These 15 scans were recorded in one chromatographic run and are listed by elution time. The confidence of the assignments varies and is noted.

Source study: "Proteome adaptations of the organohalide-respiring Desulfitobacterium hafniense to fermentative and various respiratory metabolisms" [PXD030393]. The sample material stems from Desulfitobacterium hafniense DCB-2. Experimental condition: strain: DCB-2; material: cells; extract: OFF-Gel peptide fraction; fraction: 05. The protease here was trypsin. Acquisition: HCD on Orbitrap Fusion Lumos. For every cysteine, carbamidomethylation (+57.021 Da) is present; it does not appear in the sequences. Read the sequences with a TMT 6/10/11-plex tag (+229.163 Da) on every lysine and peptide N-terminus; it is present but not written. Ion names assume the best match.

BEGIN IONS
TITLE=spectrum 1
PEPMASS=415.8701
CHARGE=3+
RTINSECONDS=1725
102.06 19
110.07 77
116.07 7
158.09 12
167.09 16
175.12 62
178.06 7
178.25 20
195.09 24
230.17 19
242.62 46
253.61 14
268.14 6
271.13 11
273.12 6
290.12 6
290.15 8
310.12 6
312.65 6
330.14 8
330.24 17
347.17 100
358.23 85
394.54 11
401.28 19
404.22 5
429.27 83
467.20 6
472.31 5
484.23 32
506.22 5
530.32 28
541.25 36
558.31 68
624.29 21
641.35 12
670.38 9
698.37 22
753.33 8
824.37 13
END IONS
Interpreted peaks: y1+ = 175.12; y2+ = 290.15; y3+ = 347.17; y4+ = 484.23; y4++ = 242.62; y5+ = 541.25; y5++ = 271.13; b1+ = 358.23; b2+ = 429.27; b3+ = 558.31; y1-NH3+ = 158.09; y2-NH3+ = 273.12; y3-NH3+ = 330.14; y4-NH3+ = 467.20; y6-CH4SO+ = 624.29; y7-CH4SO+ = 753.33; y8-CH4SO+ = 824.37; b4-CH4SO+ = 641.35; b5-CH4SO+ = 698.37; a1+ = 330.24; a2+ = 401.28; a3+ = 530.32; p-CH4SO+++ = 394.54; internal-GH-CO = 167.09; internal-GH = 195.09; internal-HGD = 310.12; E immonium = 102.06; H immonium = 110.07; whole tag = 230.17
Match: QAEM(ox)GHGDR (0.99)
Matched intensity: 91% | Protein's organism: Desulfitobacterium hafniense

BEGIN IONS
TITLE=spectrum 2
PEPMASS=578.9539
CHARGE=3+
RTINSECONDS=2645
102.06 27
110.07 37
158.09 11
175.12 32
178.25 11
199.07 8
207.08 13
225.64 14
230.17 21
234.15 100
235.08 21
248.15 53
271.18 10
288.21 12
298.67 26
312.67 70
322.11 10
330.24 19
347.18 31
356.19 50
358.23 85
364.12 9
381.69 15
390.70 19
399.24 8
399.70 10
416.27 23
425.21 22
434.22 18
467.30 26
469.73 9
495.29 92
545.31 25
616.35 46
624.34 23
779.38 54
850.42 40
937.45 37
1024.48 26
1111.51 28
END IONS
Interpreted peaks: y1+ = 175.12; y2+ = 288.21; y3+ = 416.27; y4+ = 545.31; y5+ = 616.35; y6+ = 779.38; y7+ = 850.42; y8+ = 937.45; y9+ = 1024.48; y10+ = 1111.51; b1+ = 358.23; b2+ = 495.29; b2++ = 248.15; b3+ = 624.34; b3++ = 312.67; b4++ = 356.19; b5++ = 399.70; y1-NH3+ = 158.09; y2-NH3+ = 271.18; y3-NH3+ = 399.24; b4-H2O++ = 347.18; b5-H2O++ = 390.70; b6-H2O++ = 434.22; b7-H2O++ = 469.73; a1+ = 330.24; a2+ = 467.30; internal-AM(diox)-CO = 207.08; internal-AM(diox) = 235.08; internal-SAM(diox) = 322.11; internal-M(diox)AE = 364.12; E immonium = 102.06; H immonium = 110.07; whole tag = 230.17
Match: QHESSSAM(diox)AEQLR (0.90)
Matched intensity: 84% | Protein's organism: Desulfitobacterium hafniense

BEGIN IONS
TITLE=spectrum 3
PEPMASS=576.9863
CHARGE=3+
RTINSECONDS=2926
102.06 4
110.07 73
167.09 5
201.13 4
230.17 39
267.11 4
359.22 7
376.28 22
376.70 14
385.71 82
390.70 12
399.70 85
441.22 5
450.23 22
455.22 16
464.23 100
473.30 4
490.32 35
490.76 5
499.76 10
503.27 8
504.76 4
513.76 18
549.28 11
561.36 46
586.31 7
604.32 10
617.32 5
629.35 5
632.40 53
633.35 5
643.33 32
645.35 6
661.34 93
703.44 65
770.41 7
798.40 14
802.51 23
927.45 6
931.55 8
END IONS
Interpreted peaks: -
Match: unknown

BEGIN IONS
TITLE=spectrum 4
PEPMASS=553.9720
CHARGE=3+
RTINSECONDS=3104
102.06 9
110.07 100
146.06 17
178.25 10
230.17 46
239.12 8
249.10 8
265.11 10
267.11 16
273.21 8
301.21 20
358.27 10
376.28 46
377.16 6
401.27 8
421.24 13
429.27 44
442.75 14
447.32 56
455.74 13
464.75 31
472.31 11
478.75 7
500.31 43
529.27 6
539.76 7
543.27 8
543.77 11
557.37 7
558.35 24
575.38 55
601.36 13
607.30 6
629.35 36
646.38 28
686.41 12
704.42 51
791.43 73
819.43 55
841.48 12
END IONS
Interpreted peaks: y1+ = 376.28; y2+ = 447.32; y3+ = 575.38; y4+ = 704.42; y5+ = 841.48; y5++ = 421.24; b1+ = 301.21; b2+ = 429.27; b3+ = 500.31; b4+ = 629.35; b5+ = 819.43; b6++ = 478.75; b7++ = 543.27; b8++ = 607.30; y1-H2O+ = 358.27; y3-H2O+ = 557.37; y3-NH3+ = 558.35; y4-H2O+ = 686.41; a1+ = 273.21; a2+ = 401.27; a3+ = 472.31; a4+ = 601.36; a5+ = 791.43; internal-HE-CO = 239.12; internal-HE-H2O = 249.10; internal-HE = 267.11; E immonium = 102.06; H immonium = 110.07; whole tag = 230.17; b7++ isotope = 543.77
Match: AQAEW(kyn)HEQAK (0.90)
Matched intensity: 85% | Protein's organism: Desulfitobacterium hafniense

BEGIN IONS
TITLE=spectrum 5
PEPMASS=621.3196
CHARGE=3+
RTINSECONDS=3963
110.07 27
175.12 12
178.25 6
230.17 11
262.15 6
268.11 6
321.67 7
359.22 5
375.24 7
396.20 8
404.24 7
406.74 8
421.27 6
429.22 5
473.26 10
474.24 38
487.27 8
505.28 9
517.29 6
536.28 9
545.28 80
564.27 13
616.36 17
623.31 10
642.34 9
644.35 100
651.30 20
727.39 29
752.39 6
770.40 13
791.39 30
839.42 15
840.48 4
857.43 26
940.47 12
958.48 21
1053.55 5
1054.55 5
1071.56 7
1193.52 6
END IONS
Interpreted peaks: y1+ = 175.12; y2+ = 262.15; y3+ = 375.24; y5+ = 642.34; y5++ = 321.67; y7+ = 770.40; y8+ = 857.43; y8++ = 429.22; y9+ = 958.48; y10+ = 1071.56; b1+ = 359.22; b2+ = 474.24; b3+ = 545.28; b4+ = 644.35; b5+ = 791.39; y7-H2O+ = 752.39; y8-H2O+ = 839.42; y9-H2O+ = 940.47; y10-H2O+ = 1053.55; b5-CH4SO+ = 727.39; b6-CH4SO+ = 840.48; a3+ = 517.29; a4+ = 616.36; internal-H(ox)N = 268.11; H immonium = 110.07; whole tag = 230.17; y10-H2O+ isotope = 1054.55
Match: EDAVM(ox)LTSGAH(ox)NLSR (0.30)

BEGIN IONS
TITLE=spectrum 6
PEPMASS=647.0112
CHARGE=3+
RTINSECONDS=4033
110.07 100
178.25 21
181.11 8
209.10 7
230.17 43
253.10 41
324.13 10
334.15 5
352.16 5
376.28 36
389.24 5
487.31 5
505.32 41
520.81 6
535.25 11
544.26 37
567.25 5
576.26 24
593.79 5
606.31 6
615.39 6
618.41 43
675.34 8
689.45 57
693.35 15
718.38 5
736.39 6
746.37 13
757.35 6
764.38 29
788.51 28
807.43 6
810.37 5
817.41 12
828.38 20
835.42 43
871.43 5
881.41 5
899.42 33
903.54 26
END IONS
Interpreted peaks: y1+ = 376.28; y2+ = 505.32; y3+ = 618.41; y4+ = 689.45; y5+ = 788.51; y6+ = 903.54; y7++ = 520.81; b4+ = 757.35; b5+ = 828.38; b6+ = 899.42; b8++ = 576.26; y2-H2O+ = 487.31; b5-H2O+ = 810.37; b6-H2O+ = 881.41; b8-H2O++ = 567.25; a6+ = 871.43; internal-AH-CO = 181.11; internal-AH = 209.10; internal-HD = 253.10; internal-AHD = 324.13; internal-HDV = 352.16; H immonium = 110.07; whole tag = 230.17
Match: M(diox)NYSAAHDVALEK (0.90)
Matched intensity: 71% | Protein's organism: Desulfitobacterium hafniense

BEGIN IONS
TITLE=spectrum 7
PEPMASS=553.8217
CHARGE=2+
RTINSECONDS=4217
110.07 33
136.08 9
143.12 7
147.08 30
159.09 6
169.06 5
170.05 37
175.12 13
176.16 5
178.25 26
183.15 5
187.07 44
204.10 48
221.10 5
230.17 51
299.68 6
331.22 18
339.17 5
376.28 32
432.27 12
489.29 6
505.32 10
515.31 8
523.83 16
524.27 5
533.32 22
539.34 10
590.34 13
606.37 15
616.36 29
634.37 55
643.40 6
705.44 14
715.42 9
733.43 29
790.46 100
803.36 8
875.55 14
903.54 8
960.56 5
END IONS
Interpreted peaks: y1+ = 147.08; y2+ = 204.10; b1+ = 331.22; b2+ = 432.27; b3+ = 533.32; b4+ = 634.37; b5+ = 733.43; b6+ = 790.46; b7+ = 903.54; b8+ = 960.56; y2-NH3+ = 187.07; b3-H2O+ = 515.31; b4-H2O+ = 616.36; b5-H2O+ = 715.42; a3+ = 505.32; a4+ = 606.37; a5+ = 705.44; a7+ = 875.55; whole tag = 230.17
Match: TTTTVGLGQ (0.99)
Matched intensity: 67% | Protein's organism: Desulfitobacterium hafniense

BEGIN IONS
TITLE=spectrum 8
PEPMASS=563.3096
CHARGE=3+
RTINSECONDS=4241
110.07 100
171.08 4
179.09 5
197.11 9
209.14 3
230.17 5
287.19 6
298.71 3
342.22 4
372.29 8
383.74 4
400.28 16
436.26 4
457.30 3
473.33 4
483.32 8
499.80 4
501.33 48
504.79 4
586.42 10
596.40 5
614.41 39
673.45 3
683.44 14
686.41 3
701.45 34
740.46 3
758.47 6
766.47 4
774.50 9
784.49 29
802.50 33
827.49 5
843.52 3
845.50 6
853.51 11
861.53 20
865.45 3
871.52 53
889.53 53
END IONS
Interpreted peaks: -
Match: not identified

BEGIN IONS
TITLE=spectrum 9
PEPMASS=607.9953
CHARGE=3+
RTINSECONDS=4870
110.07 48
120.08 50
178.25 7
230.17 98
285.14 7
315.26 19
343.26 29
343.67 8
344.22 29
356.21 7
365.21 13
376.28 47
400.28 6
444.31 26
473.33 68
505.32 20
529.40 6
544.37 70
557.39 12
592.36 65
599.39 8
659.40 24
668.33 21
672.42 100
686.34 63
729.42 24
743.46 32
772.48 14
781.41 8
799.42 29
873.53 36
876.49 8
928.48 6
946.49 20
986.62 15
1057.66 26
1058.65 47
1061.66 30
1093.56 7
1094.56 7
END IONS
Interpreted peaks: y1+ = 376.28; y2+ = 505.32; y3+ = 592.36; y4+ = 729.42; y4++ = 365.21; y5+ = 876.49; b1+ = 344.22; b4+ = 686.34; b5+ = 799.42; b6+ = 946.49; b7+ = 1093.56; y4-H2O++ = 356.21; b4-H2O+ = 668.33; b5-H2O+ = 781.41; b6-H2O+ = 928.48; internal-FH = 285.14; H immonium = 110.07; F immonium = 120.08; whole tag = 230.17; b7+ isotope = 1094.56
Match: NP(ox)NDIFFHSEK (0.70)

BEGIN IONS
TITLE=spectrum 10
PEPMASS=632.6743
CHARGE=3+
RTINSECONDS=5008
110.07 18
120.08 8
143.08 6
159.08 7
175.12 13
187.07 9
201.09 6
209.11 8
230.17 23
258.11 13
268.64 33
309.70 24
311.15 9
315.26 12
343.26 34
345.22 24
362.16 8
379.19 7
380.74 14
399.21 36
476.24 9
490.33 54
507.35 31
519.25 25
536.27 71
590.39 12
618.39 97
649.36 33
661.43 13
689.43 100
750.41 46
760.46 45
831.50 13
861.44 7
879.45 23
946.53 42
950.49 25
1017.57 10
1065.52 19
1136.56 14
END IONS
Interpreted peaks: y1+ = 175.12; y3+ = 399.21; y4+ = 536.27; y4++ = 268.64; y5+ = 649.36; y6+ = 750.41; y7+ = 879.45; y8+ = 950.49; y9+ = 1065.52; y10+ = 1136.56; b1+ = 343.26; b2+ = 490.33; b3+ = 618.39; b4+ = 689.43; b5+ = 760.46; b6+ = 831.50; b7+ = 946.53; b8+ = 1017.57; y2-NH3+ = 311.15; y4-NH3+ = 519.25; a1+ = 315.26; a3+ = 590.39; a4+ = 661.43; internal-AA = 143.08; internal-AD-CO = 159.08; internal-AD = 187.07; internal-AE = 201.09; internal-HA = 209.11; internal-AAD = 258.11; internal-HAH(ox) = 362.16; H immonium = 110.07; F immonium = 120.08; whole tag = 230.17
Match: LFQAAADAETLHAH(ox)R (0.75)

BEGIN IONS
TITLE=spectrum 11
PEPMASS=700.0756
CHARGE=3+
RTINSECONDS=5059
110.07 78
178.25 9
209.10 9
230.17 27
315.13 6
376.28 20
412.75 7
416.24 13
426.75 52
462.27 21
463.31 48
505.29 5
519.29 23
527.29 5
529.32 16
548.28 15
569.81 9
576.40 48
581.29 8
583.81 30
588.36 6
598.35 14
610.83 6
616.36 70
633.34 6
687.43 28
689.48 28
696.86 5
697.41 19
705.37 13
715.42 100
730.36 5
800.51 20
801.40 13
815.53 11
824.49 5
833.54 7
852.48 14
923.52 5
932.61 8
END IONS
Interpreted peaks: -
Match: none found

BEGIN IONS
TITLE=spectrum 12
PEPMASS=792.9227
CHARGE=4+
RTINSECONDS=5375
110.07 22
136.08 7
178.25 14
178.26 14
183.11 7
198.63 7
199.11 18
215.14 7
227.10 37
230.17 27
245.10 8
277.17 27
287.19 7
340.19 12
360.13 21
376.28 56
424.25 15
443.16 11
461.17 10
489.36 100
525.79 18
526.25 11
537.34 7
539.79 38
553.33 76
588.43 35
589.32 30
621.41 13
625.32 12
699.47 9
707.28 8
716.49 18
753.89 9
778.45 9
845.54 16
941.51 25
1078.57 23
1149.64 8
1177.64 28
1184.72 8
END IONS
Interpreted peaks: y1+ = 376.28; y2+ = 489.36; y3+ = 588.43; y4+ = 716.49; y5+ = 845.54; y8+ = 1184.72; b1+ = 287.19; b2+ = 424.25; b3+ = 537.34; b6+ = 778.45; b7+ = 941.51; b8+ = 1078.57; b8++ = 539.79; b9+ = 1177.64; b9++ = 589.32; y4-NH3+ = 699.47; b12-H2O++ = 753.89; a9+ = 1149.64; internal-TP = 199.11; internal-PE = 227.10; internal-PM(ox) = 245.10; internal-PEL = 340.19; internal-PM(ox)D = 360.13; internal-PM(ox)DT = 461.17; internal-PSYPM(ox)D = 707.28; H immonium = 110.07; Y immonium = 136.08; whole tag = 230.17
Match: GHIP(ox)GAYHVPSYPM(ox)DTPELEQVLK (0.45); or GHIP(ox)GAYHVPSYP(ox)MDTPELEQVLK (0.05); or GHIP(ox)GAYHVP(ox)SYPMDTPELEQVLK (0.05)

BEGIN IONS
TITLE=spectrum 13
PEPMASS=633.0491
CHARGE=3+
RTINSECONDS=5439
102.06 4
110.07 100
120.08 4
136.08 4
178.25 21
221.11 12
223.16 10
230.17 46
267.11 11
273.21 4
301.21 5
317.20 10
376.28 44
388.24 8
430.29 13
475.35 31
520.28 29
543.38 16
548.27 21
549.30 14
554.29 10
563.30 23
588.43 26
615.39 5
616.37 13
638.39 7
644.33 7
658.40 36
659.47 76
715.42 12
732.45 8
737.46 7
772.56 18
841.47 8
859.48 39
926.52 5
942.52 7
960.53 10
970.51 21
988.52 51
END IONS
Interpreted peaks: -
Match: unassigned

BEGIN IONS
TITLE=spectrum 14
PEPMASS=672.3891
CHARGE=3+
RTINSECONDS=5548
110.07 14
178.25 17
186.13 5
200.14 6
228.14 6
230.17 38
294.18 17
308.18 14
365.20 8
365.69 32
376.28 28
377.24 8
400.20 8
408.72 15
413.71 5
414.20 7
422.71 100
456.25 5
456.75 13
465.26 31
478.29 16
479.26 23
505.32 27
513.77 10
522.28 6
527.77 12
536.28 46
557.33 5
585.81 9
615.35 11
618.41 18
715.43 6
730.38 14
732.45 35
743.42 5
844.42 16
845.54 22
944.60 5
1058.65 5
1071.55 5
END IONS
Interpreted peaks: y1+ = 376.28; y2+ = 505.32; y3+ = 618.41; y4+ = 732.45; y5+ = 845.54; y6+ = 944.60; y7+ = 1058.65; b1+ = 377.24; b2+ = 478.29; b3+ = 615.35; b3++ = 308.18; b4+ = 730.38; b4++ = 365.69; b5+ = 844.42; b5++ = 422.71; b6++ = 479.26; b7+ = 1071.55; b7++ = 536.28; b8++ = 585.81; y4-NH3+ = 715.43; b5-H2O++ = 413.71; b5-NH3++ = 414.20; b7-NH3++ = 527.77; internal-NI-CO = 200.14; internal-NI = 228.14; H immonium = 110.07; whole tag = 230.17
Match: FTHN(deam)NINVLNLEK (0.95)
Matched intensity: 79% | Protein's organism: Desulfitobacterium hafniense

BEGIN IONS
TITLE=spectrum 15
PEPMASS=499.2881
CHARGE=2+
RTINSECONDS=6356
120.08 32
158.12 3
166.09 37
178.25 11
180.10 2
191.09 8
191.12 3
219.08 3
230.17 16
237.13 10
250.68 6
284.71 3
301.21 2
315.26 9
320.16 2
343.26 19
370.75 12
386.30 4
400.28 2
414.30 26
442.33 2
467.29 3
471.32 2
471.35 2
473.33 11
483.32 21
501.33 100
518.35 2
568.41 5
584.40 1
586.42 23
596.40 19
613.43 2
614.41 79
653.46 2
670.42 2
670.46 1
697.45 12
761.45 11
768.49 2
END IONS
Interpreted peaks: y1+ = 166.09; y2+ = 237.13; b1+ = 343.26; b2+ = 414.30; b3+ = 501.33; b4+ = 614.41; b5+ = 761.45; y3-CH4SO+ = 320.16; b3-H2O+ = 483.32; b4-H2O+ = 596.40; b5-CH4SO+ = 697.45; b6-CH4SO+ = 768.49; a1+ = 315.26; a2+ = 386.30; a3+ = 473.33; a4+ = 586.42; p-CH4SO++ = 467.29; internal-M(ox)A-CO = 191.09; internal-M(ox)A = 219.08; F immonium = 120.08; whole tag = 230.17
Match: LASIM(ox)AF (0.99)
Matched intensity: 88% | Protein's organism: Desulfitobacterium hafniense